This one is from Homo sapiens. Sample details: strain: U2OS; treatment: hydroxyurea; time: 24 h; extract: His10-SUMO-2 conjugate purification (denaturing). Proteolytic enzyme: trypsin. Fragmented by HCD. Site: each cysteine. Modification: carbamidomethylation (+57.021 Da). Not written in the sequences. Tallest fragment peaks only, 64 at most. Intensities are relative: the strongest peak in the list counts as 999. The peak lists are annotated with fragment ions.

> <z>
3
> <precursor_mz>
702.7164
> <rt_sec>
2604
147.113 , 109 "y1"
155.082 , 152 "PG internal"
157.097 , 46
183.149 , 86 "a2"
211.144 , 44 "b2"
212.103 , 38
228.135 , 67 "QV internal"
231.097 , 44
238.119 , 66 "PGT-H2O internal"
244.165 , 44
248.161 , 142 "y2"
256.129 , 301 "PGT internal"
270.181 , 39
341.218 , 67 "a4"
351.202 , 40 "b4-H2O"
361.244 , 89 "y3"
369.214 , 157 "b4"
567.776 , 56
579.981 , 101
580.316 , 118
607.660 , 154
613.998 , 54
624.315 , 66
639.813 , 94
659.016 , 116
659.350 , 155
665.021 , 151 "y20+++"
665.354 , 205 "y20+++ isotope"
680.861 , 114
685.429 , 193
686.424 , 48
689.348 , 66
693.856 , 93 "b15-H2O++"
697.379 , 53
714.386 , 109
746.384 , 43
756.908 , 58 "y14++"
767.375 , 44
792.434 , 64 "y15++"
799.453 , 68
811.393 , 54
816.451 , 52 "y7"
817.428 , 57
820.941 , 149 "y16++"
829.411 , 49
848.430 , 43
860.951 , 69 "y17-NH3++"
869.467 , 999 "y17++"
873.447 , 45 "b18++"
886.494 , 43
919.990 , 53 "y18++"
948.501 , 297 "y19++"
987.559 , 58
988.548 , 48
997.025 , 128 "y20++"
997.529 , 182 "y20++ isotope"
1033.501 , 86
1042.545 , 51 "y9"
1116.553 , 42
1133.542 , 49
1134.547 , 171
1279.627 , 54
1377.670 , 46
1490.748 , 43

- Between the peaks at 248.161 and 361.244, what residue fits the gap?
  Measured gap 113.083 versus residue mass 113.084: a match to leucine or isoleucine (L/I).

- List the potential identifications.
    IPGTPGAGGRLSPENNQVLTK	0.99